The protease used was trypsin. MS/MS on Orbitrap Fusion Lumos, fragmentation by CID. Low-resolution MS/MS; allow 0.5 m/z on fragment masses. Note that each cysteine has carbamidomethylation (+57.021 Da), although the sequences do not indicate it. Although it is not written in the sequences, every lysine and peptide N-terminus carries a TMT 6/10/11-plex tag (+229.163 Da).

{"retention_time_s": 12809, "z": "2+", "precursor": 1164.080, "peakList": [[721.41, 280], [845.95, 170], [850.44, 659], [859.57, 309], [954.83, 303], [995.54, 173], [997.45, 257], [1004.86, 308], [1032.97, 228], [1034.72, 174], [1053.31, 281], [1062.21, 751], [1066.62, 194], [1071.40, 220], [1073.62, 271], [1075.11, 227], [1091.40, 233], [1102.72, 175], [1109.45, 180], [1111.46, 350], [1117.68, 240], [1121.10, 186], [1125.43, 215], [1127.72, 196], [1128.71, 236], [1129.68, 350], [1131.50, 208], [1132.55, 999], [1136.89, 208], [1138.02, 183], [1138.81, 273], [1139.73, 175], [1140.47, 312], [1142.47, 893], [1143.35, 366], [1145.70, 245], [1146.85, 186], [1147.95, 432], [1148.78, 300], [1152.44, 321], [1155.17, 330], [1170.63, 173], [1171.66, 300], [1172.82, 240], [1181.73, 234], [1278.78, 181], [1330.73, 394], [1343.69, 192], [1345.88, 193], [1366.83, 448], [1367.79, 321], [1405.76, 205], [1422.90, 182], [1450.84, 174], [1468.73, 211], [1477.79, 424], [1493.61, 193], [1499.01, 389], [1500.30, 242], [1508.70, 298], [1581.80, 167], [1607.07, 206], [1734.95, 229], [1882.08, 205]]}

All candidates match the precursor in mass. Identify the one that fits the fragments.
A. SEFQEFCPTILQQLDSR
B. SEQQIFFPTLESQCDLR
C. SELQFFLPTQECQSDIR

A, that is, SEFQEFCPTILQQLDSR. Compare the matched b and y ions: 13 for A, 3 for B and 3 for C.

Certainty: 0.99
Peak annotations: 721.41 (b4), 850.44 (b5), 859.57 (y7), 997.45 (b6), 1073.62 (y9), 1140.47 (b7-NH3), 1155.17 (precursor-H2O++), 1170.63 (y10), 1330.73 (y11), 1468.73 (b10), 1477.79 (y12), 1581.80 (b11), 1734.95 (y14), 1882.08 (y15)